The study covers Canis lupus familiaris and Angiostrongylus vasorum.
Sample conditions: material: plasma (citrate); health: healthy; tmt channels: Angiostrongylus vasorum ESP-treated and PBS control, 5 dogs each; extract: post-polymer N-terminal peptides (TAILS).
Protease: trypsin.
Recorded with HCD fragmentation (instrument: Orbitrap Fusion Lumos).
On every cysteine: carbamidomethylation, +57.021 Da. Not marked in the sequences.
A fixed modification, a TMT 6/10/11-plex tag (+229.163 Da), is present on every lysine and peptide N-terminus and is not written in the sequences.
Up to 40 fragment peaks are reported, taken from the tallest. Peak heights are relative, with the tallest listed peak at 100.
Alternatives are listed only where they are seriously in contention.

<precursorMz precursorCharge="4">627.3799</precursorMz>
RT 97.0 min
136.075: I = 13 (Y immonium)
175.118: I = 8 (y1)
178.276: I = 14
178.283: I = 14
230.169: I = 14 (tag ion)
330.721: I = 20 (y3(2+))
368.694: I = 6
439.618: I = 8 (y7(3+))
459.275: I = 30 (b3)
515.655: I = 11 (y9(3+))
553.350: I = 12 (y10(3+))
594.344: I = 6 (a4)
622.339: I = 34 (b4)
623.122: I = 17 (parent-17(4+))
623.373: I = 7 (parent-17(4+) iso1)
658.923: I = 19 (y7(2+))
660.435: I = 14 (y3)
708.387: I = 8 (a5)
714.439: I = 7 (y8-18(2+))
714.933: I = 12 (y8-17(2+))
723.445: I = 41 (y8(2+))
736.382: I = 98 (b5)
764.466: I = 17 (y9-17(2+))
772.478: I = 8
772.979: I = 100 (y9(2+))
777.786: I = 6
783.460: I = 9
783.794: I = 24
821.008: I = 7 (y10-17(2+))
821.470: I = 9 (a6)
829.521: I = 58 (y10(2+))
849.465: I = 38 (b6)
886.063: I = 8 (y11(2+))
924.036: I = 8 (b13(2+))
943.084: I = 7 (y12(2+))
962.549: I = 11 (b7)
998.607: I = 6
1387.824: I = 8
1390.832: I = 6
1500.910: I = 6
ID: GATYNIIVEALKDQKR (secure, 99%)
Molecular formula: C104[13C]12H195N26[15N]3O31; Calculated monoisotopic mass: 2505.4887 Da; Cleavages seen: 9 of 15; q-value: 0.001; Observed mass: 2505.490 Da; Order not fixed by the main ion series: G1-T3, A10-D13, Q14-K15